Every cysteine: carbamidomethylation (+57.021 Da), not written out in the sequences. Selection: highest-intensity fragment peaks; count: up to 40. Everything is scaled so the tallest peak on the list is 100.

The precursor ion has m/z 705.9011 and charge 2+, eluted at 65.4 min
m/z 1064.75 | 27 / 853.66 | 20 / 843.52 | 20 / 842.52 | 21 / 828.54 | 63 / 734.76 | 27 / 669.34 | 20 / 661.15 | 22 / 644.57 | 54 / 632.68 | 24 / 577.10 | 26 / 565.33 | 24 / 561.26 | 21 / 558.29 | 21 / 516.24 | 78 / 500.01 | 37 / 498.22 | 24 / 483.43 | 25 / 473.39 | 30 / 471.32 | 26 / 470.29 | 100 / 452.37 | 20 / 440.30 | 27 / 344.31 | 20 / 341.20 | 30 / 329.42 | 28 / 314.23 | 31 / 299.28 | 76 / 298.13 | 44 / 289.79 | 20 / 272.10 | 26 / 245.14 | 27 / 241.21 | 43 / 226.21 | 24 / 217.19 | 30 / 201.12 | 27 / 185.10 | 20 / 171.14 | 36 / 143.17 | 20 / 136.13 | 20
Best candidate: [Formyl]-IVGDGIAIKPTGNK
Confidence: 0.85
Close rivals: anything else, 0.15
Modified residues: formylation on the N-terminus
Mass error: -0.1 ppm
Explained intensity: 42%
Bonds covered: 7 of 13
Residues whose order the peaks leave open: I1-V2, A7-I8, P10-K14
Fragment assignments:
m/z 1064.75 | 27 <unassigned> / 853.66 | 20 <unassigned> / 843.52 | 20 <unassigned> / 842.52 | 21 <unassigned> / 828.54 | 63 <y8> / 734.76 | 27 <unassigned> / 669.34 | 20 <unassigned> / 661.15 | 22 <unassigned> / 644.57 | 54 <y6> / 632.68 | 24 <unassigned> / 577.10 | 26 <y12-H2O++> / 565.33 | 24 <b6-H2O> / 561.26 | 21 <unassigned> / 558.29 | 21 <unassigned> / 516.24 | 78 <y5> / 500.01 | 37 <y10++> / 498.22 | 24 <y5-H2O> / 483.43 | 25 <unassigned> / 473.39 | 30 <unassigned> / 471.32 | 26 <b5 13C> / 470.29 | 100 <b5> / 452.37 | 20 <b5-H2O> / 440.30 | 27 <unassigned> / 344.31 | 20 <unassigned> / 341.20 | 30 <unassigned> / 329.42 | 28 <unassigned> / 314.23 | 31 <unassigned> / 299.28 | 76 <unassigned> / 298.13 | 44 <b3> / 289.79 | 20 <unassigned> / 272.10 | 26 <unassigned> / 245.14 | 27 <unassigned> / 241.21 | 43 <b2> / 226.21 | 24 <unassigned> / 217.19 | 30 <unassigned> / 201.12 | 27 <unassigned> / 185.10 | 20 <unassigned> / 171.14 | 36 <unassigned> / 143.17 | 20 <unassigned> / 136.13 | 20 <unassigned>

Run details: Protein digestion was performed with trypsin. Precursors were fragmented using HCD. Expect fragment mass errors of up to 0.5 m/z.